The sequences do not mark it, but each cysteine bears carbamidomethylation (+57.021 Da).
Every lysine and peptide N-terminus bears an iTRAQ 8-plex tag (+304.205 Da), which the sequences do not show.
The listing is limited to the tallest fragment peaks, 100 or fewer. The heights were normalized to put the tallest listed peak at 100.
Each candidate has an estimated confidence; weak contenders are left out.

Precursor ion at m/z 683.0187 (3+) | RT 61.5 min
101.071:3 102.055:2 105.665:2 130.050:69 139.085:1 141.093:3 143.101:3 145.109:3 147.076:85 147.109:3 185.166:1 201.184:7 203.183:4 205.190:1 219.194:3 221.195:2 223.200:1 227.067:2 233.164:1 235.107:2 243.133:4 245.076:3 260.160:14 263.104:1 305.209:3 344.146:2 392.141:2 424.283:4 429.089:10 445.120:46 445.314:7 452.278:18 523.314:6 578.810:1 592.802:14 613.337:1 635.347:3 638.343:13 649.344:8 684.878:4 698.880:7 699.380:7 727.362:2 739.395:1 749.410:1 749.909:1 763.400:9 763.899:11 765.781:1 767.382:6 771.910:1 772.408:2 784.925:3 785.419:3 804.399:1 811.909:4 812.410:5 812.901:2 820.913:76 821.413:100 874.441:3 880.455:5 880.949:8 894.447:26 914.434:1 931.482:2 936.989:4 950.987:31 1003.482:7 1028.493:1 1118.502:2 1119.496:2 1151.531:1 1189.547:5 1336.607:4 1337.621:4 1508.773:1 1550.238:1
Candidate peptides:
#1 FADEFNRLVEDFLQ | 0.99
Bond coverage: 12 of 13 | Neutral mass: 2046.034 Da
Marked peaks:
821.413	b11++ iso1
147.076	y1
820.913	b11++
130.050	y1-NH3
950.987	b13++
894.447	b12++
452.278	b1
592.802	b7++
260.160	y2
638.343	b3
763.899	b10++ iso1
763.400	b10++
649.344	b8++
699.380	b9++ iso1
698.880	b9++
523.314	b2
767.382	b4
812.410	b11-NH3++
424.283	a1
243.133	y2-NH3
811.909	b11-H2O++
305.209	tag ion
245.076	int. DE
101.071	Imm-Q
235.107	int. DF-CO
227.067	int. DE-H2O
102.055	Imm-E
812.901	b11-NH3++ iso1
392.141	int. DEF
344.146	int. VED
263.104	int. DF
1508.773	b10-NH3
739.395	a4
1028.493	b6

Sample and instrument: Sample origin: Rattus rattus. Sample conditions: material: INS-1E insulinoma cells; strain: INS-1E. The proteins were cleaved with trypsin. Note that the data were acquired on LTQ Orbitrap Velos with HCD fragmentation.